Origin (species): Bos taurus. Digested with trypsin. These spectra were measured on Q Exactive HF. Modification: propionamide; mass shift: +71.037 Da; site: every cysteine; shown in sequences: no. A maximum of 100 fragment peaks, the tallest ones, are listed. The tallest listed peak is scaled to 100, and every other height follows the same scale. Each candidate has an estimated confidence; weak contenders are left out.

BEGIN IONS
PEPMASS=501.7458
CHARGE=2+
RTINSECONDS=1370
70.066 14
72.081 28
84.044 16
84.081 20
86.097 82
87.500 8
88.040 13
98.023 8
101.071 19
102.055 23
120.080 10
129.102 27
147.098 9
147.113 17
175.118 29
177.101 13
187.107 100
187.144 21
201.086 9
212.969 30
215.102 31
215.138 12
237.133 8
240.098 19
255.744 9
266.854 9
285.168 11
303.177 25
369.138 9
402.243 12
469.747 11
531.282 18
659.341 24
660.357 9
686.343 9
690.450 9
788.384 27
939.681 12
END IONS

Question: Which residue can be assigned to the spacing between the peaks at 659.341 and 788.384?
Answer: Subtraction gives 129.043, which matches the residue mass of glutamate (E) (129.043).

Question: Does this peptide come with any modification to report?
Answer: No reportable modification.

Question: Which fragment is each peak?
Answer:
- y1, 175.118
- y2, 303.177
- y3, 402.243
- y4, 531.282
- y5, 659.341
- y6, 788.384
- b2, 215.102
- a1, 88.040
- a2, 187.107
- imm(V), 72.081
- imm(E-H2O), 84.044
- imm(Q), 101.071
- imm(E), 102.055

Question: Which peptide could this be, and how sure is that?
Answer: DVEQEVQR (confidence 99%)

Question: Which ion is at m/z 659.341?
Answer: The peak at m/z 659.341 belongs to y5, i.e. the last 5 residues (QEVQR), charge 1+.